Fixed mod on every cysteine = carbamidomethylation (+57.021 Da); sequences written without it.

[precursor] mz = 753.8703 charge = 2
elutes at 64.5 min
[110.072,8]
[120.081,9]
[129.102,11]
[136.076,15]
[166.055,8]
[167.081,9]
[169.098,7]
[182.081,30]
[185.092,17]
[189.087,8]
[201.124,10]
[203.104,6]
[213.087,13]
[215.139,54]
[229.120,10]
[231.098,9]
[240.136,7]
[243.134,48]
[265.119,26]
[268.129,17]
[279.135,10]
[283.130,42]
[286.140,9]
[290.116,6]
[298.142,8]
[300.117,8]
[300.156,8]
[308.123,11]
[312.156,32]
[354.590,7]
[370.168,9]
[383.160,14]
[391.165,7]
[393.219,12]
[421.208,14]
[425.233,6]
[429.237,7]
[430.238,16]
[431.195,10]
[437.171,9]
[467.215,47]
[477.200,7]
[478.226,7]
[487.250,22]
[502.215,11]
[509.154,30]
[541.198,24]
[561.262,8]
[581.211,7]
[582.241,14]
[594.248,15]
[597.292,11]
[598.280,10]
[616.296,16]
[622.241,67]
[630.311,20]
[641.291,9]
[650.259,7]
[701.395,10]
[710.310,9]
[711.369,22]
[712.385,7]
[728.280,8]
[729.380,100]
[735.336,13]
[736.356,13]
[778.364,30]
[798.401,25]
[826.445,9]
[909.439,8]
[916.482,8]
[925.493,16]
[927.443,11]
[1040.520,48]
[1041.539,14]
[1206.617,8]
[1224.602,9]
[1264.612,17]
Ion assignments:
182.08	y1
283.13	y2
467.22	y4
582.24	y5
778.36	y7
1264.61	y12
243.13	b2
300.16	b3
502.22	b5
630.31	b6
729.38	b7
925.49	b9
1040.52	b10
1224.60	b12
265.12	y2-H2O
711.37	b7-H2O
215.14	a2
167.08	internal PS-H2O
185.09	internal PS
189.09	internal ST
213.09	internal DP
268.13	internal PST-H2O
286.14	internal PST
300.12	internal DPS
312.16	internal PVD
597.29	internal PVDPST
136.08	imm(Y)
Interpretation: IEGSDKVPVDPSTY, 99%
PTMs: none; Calculated monoisotopic mass: 1505.7250 Da; Precursor mass error: +0.7 ppm; Intensity explained: 53%; Protein: Gelsolin (gsna, A0A8M9P366); Position in protein: 400-413; Observed mass: 1505.726 Da

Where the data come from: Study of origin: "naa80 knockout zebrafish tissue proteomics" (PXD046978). The biological source of the sample is Danio rerio. Conditions of this sample: material: gut; genotype: wild type. Proteolysis: trypsin. Instrument and fragmentation method: Orbitrap Exploris 480, HCD.